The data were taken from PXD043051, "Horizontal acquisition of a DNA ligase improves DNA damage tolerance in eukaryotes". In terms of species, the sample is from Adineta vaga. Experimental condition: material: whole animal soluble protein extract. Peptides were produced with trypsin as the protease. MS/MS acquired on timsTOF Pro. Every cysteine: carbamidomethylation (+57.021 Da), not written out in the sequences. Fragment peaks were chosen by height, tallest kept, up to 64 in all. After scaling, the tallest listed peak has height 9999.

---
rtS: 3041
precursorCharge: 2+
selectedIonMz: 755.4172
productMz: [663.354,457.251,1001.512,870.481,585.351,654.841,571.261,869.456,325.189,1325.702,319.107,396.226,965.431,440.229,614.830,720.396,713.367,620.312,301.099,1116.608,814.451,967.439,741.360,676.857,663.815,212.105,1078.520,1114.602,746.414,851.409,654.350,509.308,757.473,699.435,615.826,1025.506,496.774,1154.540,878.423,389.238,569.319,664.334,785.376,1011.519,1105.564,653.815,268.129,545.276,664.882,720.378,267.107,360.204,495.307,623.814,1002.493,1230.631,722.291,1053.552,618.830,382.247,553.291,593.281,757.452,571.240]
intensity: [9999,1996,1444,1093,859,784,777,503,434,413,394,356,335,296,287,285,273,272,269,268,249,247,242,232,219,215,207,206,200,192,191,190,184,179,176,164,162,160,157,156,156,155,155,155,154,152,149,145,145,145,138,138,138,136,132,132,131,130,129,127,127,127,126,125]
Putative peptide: AIPNIMDGLKPGQR
ID confidence: 50%
Other candidates: AIPNLMDGLKPGQR [50%]
Neutral mass: 1508.820 Da
Fragment ions under the best match: 360.204 -> y3, 457.251 -> y4, 585.351 -> y5, 870.481 -> y8, 1001.512 -> y9, 1114.602 -> y10, 614.830 -> y11^2, 1325.702 -> y12, 663.354 -> y12^2, 396.226 -> b4, 509.308 -> b5, 440.229 -> y4-17, 654.350 -> y12-18^2, 654.841 -> y12-17^2, 746.414 -> precursor-18^2, 212.105 -> int(PN), 325.189 -> int(IPN)
Probable second peptide in the scan: GTCIIDCSTIDVR, charge 2, m/z 755.36; its peaks: 319.107 -> b3, 545.276 -> b5, 965.431 -> y8, 1078.520 -> y9